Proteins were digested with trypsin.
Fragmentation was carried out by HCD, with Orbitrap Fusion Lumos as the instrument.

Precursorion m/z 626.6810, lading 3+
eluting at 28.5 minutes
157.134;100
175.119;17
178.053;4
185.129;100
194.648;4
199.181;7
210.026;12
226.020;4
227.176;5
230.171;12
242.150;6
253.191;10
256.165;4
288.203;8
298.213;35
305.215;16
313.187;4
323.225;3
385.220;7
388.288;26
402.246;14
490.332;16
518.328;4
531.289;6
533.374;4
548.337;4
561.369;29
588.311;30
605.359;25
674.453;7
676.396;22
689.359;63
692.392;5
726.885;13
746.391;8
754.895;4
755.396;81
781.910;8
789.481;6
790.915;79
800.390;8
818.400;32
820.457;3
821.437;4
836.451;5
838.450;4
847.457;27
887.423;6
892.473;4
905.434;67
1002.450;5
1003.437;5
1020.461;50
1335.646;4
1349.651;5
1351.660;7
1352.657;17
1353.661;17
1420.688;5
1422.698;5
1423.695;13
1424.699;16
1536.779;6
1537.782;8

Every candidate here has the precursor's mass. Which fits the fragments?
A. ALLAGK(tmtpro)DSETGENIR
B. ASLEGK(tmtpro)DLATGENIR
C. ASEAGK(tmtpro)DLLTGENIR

ALLAGK(tmtpro)DSETGENIR, option A.

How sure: 99%
Fragment annotation: 157.134 a2; 175.119 y1; 185.129 b2; 199.181 int(LL-CO); 227.176 int(LL); 242.150 int(LAG); 288.203 y2; 298.213 b3; 305.215 intact tag; 385.220 y3-NH3; 402.246 y3; 490.332 int(GK(tmtpro)); 531.289 y4; 548.337 int(K(tmtpro)D); 561.369 int(AGK(tmtpro)); 588.311 y5; 605.359 int(GK(tmtpro)D); 674.453 int(LAGK(tmtpro)); 676.396 int(AGK(tmtpro)D); 689.359 y6; 692.392 int(GK(tmtpro)DS); 726.885 y10 2+; 746.391 y11-H2O 2+; 755.396 y11 2+; 781.910 y12-H2O 2+; 790.915 y12 2+; 800.390 y7-H2O; 818.400 y7; 838.450 y13-H2O 2+; 847.457 y13 2+; 887.423 y8-H2O; 905.434 y8; 1002.450 y9-H2O; 1003.437 y9-NH3; 1020.461 y9